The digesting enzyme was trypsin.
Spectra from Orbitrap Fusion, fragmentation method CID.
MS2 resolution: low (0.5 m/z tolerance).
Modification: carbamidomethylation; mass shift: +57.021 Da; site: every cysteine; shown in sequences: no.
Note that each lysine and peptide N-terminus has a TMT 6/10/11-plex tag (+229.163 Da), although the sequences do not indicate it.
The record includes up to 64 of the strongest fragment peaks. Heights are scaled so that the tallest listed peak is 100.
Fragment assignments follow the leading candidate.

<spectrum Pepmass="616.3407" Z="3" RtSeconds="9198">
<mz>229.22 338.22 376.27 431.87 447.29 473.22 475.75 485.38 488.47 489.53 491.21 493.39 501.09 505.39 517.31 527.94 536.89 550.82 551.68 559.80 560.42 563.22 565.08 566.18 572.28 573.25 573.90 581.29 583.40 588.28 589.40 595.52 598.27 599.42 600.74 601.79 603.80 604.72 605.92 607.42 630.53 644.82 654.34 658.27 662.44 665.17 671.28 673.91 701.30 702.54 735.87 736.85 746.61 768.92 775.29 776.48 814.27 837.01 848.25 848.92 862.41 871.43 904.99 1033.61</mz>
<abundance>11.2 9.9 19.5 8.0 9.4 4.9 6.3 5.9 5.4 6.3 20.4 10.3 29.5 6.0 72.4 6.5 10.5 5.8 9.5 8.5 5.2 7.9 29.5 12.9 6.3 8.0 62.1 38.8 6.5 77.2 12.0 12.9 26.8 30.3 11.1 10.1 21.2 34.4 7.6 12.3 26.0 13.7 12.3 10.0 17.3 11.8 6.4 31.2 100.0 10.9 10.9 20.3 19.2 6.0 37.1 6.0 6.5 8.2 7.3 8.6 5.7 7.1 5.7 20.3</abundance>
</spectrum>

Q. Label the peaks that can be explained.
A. 338.22 (y2); 493.39 (y8++); 501.09 (y3); 517.31 (b7++); 527.94 (y9-H2O++); 536.89 (y9++); 563.22 (b2); 565.08 (b8-H2O++); 573.90 (b8++); 588.28 (y4); 589.40 (y4 isotope); 630.53 (b9++); 662.44 (b3); 673.91 (b10++); 701.30 (y5); 746.61 (b11-H2O++); 775.29 (b4); 776.48 (b4 isotope); 814.27 (y6); 837.01 (b12++); 862.41 (b5); 871.43 (y7); 1033.61 (b7)

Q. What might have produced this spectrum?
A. WFVLSNGLLSYYR, 99%

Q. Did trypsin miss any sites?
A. None.

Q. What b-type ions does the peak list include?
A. b2, b3, b4, b5, b7, b8, b9, b10 and b12.

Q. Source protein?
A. Oxysterol-binding protein 1 (OSBP, P22059), residues 109 to 121.

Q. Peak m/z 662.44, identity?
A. The peak at m/z 662.44 belongs to b3, i.e. the first 3 residues (WFV), charge 1+.